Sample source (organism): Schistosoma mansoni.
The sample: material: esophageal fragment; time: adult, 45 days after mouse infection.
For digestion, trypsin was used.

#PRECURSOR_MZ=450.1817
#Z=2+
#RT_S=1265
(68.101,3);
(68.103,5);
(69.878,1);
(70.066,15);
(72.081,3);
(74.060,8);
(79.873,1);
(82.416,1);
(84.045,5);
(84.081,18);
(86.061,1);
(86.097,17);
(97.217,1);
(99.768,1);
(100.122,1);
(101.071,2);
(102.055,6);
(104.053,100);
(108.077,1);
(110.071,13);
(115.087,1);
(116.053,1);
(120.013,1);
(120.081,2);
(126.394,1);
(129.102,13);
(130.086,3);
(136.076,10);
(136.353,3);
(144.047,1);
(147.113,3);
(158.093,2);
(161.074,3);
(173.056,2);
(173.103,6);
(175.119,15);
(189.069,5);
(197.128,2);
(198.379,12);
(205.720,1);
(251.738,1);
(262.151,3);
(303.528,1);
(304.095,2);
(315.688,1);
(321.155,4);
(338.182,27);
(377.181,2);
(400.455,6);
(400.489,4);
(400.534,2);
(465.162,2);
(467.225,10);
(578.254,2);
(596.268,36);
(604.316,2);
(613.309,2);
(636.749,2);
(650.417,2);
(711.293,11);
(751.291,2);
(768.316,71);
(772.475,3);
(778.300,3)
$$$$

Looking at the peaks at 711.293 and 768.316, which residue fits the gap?
The difference is 57.023, which corresponds to glycine (G), residue mass 57.021.

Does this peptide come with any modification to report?
None to report.

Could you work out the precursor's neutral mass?
From (m/z − 1.00728) × 2 we get 898.349 Da.

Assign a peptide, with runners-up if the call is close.
- MGDEEYR 0.99

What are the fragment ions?
M immonium 104.053 | y6 768.316 | y4 596.268 | y2 338.182 | y1 175.119 | y5 711.293 | y3 467.225 | Y immonium 136.076 | E immonium 102.055 | E-18 immonium 84.045 | b2 189.069 | y2-17 321.155 | a2 161.074 | y6-17 751.291 | y4-18 578.254 | y1-17 158.093 | internal GD 173.056 | b3 304.095